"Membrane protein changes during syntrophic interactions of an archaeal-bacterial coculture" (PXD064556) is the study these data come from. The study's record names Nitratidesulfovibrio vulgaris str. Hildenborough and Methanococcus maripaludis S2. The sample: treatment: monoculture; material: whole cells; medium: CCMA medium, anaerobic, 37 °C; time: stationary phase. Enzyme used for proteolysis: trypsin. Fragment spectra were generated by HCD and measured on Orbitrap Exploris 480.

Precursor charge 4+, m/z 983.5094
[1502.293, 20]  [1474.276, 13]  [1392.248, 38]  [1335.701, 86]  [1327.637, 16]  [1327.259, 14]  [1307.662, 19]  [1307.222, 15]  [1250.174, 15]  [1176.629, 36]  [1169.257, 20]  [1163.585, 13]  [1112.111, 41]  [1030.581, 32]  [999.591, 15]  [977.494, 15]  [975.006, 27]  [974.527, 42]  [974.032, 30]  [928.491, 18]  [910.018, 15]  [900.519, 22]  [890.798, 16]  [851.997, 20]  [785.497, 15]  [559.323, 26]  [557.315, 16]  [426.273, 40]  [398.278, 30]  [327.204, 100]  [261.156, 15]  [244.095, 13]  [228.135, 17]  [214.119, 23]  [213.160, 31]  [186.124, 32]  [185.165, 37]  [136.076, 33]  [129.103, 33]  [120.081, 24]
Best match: VLNVMQDQGYIGNFEYIEDGKAGVYKVDLIGQINK
Conf.: 99%
Modifications: none | Theoretical neutral mass: 3929.9873 Da | Error: +5.4 ppm | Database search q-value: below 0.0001 | Taxon: Methanococcus maripaludis
Labelled peaks:
- b3, 327.20
- y24 2+, 1335.70
- y18 2+ 13C, 974.53
- y20 2+, 1112.11
- b4, 426.27
- y25 2+, 1392.25
- a2, 185.17
- y21 2+, 1176.63
- y1-H2O, 129.10
- Imm-Y, 136.08
- internal-GK, 186.12
- y19 2+, 1030.58
- b2, 213.16
- a4, 398.28
- y18 2+, 974.03
- y5, 559.32
- Imm-F, 120.08
- internal-NV, 214.12
- y8, 900.52
- y31 3+, 1169.26
- y16 2+, 852.00
- y27 2+, 1502.29
- y25 3+, 928.49
- internal-LN, 228.14
- b5, 557.32
- y24 3+, 890.80
- y7, 785.50
- y22 2+, 1250.17
- y2, 261.16
- y9, 999.59
- internal-QD, 244.10